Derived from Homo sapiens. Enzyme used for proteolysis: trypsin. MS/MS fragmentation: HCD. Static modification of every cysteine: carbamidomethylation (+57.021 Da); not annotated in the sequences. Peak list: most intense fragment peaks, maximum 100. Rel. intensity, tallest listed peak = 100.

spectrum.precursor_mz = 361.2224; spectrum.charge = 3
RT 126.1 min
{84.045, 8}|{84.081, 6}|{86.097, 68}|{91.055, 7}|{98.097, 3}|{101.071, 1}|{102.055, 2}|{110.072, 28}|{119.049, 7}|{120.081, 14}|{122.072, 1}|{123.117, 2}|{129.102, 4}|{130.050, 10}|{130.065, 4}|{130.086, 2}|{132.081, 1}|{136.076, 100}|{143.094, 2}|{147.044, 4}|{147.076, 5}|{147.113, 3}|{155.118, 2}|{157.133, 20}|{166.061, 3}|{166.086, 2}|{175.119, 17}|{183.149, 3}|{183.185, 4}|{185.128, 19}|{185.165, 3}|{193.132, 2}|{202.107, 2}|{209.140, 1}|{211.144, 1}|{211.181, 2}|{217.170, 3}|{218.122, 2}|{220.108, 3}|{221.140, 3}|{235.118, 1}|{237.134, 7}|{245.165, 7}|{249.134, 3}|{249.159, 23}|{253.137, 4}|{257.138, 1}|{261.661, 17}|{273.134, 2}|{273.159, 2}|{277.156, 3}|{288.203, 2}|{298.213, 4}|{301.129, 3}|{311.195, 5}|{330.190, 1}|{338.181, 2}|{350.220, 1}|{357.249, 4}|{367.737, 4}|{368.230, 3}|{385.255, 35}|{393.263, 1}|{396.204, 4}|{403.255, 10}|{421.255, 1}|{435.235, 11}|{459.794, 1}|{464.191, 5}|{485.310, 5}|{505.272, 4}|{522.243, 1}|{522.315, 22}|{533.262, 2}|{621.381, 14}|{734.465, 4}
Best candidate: YLALVHPLR (50%); YLAIVHPLR (50%)
Leucine and isoleucine cannot be told apart here.
Neutral mass: 1080.645 Da
Assignments, assuming the first: 86.097 is immonium L/I, 110.072 is immonium H, 136.076 is immonium Y, 157.133 is internal LA-CO, 175.119 is y1, 183.149 is internal PL-CO, 185.128 is internal LA, 193.132 is y3^2, 209.140 is internal VH-CO, 211.144 is internal PL, 235.118 is internal HP, 237.134 is internal VH, 249.159 is a2, 261.661 is y4^2, 277.156 is b2, 288.203 is y2, 298.213 is internal LAL, 311.195 is y5^2, 350.220 is internal LVH, 367.737 is y6^2, 368.230 is y3-NH3, 385.255 is y3, 403.255 is y7^2, 421.255 is internal ALVH, 459.794 is y8^2, 522.315 is y4, 621.381 is y5, 734.465 is y6